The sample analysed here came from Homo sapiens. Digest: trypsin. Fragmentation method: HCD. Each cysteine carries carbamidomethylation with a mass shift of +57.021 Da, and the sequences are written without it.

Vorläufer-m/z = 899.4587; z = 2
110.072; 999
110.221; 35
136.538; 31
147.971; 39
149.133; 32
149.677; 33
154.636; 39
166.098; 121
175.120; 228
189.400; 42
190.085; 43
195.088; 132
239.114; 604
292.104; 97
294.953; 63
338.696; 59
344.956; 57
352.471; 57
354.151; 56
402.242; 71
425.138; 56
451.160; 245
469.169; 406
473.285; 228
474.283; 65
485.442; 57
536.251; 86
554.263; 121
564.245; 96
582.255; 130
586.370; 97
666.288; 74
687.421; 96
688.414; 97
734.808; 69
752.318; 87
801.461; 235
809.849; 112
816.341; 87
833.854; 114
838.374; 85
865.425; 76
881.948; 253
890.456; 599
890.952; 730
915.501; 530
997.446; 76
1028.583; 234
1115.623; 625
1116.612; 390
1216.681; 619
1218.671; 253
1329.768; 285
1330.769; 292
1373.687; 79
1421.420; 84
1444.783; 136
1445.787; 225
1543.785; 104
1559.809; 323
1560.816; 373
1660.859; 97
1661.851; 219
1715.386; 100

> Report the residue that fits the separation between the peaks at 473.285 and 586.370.
The interval measures 113.085 and matches leucine or isoleucine (L/I), residue mass 113.084.

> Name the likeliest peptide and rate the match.
HTDDLTSLNNTLANIR (0.99)

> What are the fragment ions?
- 110.072: imm. H
- 890.952: parent-NH3++
- 1115.623: y10
- 1216.681: y11
- 239.114: b2
- 890.456: parent-H2O++
- 915.501: y8
- 469.169: b4
- 1560.816: y14 13C
- 1559.809: y14
- 1330.769: y12 13C
- 1329.768: y12
- 451.160: b4-H2O
- 801.461: y7
- 1028.583: y9
- 175.120: y1
- 473.285: y4
- 1445.787: y13 13C
- 1444.783: y13
- 582.255: b5
- 554.263: a5
- 1660.859: y15
- 586.370: y5
- 564.245: b5-H2O
- 687.421: y6
- 752.318: b7-H2O
- 402.242: y3

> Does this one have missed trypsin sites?
None were missed.

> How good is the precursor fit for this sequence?
Since the calculated m/z is 899.4581, the error works out to +0.6 ppm.

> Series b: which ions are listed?
b2, b4 and b5.